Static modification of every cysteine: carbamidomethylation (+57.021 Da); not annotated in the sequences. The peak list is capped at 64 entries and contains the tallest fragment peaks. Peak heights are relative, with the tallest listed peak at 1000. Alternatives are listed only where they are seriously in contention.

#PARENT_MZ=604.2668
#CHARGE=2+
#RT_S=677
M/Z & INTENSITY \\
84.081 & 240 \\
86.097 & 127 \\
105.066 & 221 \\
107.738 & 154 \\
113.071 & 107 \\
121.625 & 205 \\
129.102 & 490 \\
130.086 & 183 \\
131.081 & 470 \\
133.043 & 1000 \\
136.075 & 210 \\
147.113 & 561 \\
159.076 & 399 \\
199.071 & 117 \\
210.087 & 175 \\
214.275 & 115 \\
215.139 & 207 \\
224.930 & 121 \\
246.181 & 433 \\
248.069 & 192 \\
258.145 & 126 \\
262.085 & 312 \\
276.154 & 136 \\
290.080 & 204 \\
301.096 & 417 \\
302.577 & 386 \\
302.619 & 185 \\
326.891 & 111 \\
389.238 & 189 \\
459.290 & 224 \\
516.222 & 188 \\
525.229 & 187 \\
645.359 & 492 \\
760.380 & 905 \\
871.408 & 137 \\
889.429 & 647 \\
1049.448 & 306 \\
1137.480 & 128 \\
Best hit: ASCEDGENVVK, 99%
Modified residues: only the fixed ones; Formula: C47H78N14O21S; Matched intensity: 73%; Order taken from the database: A1-S2, G6-E7, N8-V9
Identified fragments: Imm-K-NH3 at 84.081, y1-H2O at 129.102, y1-NH3 at 130.086, a2 at 131.081, Imm-C(cam) at 133.043, y1 at 147.113, b2 at 159.076, y2 at 246.181, int SC at 248.069, int CE-CO at 262.085, int CE at 290.080, b3-H2O at 301.096, y4 at 459.290, y9-H2O(2+) at 516.222, y9(2+) at 525.229, y6 at 645.359, y7 at 760.380, y8-H2O at 871.408, y8 at 889.429, y9 at 1049.448

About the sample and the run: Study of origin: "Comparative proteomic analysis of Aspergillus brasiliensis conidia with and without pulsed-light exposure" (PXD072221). The sample is from Aspergillus brasiliensis CBS 101740. The peptides result from digestion with trypsin. Acquisition instrument: Q Exactive HF.